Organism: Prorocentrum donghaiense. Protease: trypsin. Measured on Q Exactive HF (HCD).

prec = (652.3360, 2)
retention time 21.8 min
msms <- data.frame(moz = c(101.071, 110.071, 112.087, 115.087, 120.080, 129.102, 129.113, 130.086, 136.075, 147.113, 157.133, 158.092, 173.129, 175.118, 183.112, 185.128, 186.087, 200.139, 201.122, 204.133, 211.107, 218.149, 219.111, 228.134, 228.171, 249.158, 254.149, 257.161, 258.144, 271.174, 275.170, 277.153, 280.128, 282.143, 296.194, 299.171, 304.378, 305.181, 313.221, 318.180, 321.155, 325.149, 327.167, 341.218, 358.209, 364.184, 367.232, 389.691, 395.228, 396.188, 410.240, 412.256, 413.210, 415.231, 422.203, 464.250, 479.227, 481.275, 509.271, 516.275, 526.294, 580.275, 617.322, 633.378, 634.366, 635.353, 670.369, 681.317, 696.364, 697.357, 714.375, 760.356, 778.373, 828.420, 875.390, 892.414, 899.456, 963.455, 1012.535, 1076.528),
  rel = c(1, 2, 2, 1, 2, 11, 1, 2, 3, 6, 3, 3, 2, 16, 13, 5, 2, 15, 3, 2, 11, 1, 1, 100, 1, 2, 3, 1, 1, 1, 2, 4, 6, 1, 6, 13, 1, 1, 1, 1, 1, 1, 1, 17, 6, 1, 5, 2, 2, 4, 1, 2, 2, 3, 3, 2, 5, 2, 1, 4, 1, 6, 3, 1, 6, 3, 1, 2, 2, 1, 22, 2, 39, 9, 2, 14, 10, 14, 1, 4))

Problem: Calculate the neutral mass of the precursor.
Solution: The neutral mass is 1302.657 Da, from (m/z − 1.00728) × 2.

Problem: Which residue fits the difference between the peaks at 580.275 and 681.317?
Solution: Spacing 101.042 -> threonine (T), residue mass 101.048.

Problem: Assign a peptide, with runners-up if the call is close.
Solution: LNIANPTTGM[Oxidation]QK, very strong, 99%

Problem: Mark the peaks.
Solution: 101.071 (immonium Q) | 129.102 (y1-H2O) | 130.086 (y1-NH3) | 147.113 (y1) | 157.133 (int IA-CO) | 158.092 (int AN-CO) | 185.128 (int IA) | 186.087 (int AN) | 200.139 (a2) | 211.107 (b2-NH3) | 228.134 (b2) | 257.161 (y2-H2O) | 258.144 (y2-NH3) | 275.170 (y2) | 299.171 (int NIA) | 313.221 (a3) | 341.218 (b3) | 358.209 (y3-CH4SO) | 389.691 (y7++) | 395.228 (b4-NH3) | 412.256 (b4) | 413.210 (int NIAN) | 415.231 (y4-CH4SO) | 422.203 (y3) | 479.227 (y4) | 509.271 (b5-NH3) | 516.275 (y5-CH4SO) | 526.294 (b5) | 580.275 (y5) | 617.322 (y6-CH4SO) | 681.317 (y6) | 714.375 (y7-CH4SO) | 760.356 (y7-H2O) | 778.373 (y7) | 828.420 (y8-CH4SO) | 875.390 (y8-NH3) | 892.414 (y8) | 899.456 (y9-CH4SO) | 963.455 (y9) | 1012.535 (y10-CH4SO) | 1076.528 (y10)

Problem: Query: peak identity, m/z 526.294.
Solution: The peak at m/z 526.294 is assigned to b5, which represents the first 5 residues (LNIAN), charge 1+.

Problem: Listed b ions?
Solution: b2, b3, b4 and b5.